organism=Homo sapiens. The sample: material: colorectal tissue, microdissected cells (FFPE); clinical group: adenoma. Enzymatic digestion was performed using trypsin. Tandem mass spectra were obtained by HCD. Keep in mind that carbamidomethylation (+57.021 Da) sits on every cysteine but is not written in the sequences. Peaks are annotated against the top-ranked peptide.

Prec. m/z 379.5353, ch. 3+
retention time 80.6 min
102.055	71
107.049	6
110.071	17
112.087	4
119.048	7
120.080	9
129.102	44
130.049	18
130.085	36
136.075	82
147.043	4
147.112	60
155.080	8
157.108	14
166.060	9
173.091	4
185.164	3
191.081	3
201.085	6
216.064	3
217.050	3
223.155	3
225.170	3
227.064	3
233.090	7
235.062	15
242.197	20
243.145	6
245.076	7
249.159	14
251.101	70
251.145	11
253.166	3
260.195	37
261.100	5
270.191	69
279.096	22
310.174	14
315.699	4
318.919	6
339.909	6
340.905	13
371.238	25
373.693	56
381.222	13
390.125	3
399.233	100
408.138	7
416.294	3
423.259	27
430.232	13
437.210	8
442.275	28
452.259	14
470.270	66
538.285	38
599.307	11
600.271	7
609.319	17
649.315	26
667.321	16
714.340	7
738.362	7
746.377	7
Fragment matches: {"y1 +K": 147.112, "y2 +L": 260.195, "y3 +Y": 423.259, "y4 +D": 538.285, "y5 +E": 667.321, "y6 +A": 738.362, "b2 +RL": 270.191, "b3 +E": 399.233, "b4 +A": 470.270, "b5 +E": 599.307, "b6 +D": 714.340, "y1-18": 129.102, "y1-17": 130.085, "y5-18": 649.315, "b2-17": 253.166, "b3-18": 381.222, "b4-18": 452.259, "a2": 242.197, "a3": 371.238, "a4": 442.275, "internal EA-28": 173.091, "internal EA": 201.085, "internal ED-18": 227.064, "internal ED": 245.076, "internal DY-28": 251.101, "internal DY": 279.096, "internal EDY-18": 390.125, "internal EDY": 408.138, "imm E": 102.055, "imm R-17": 112.087, "imm Y": 136.075}
Putative peptide: RLEAEDYLK, probability 99%
Mass error: -2.9 ppm | Intensity explained: 74% | Bonds covered: 7 of 8 | Protein's organism: Homo sapiens | Stretches of unproven order: R1-L2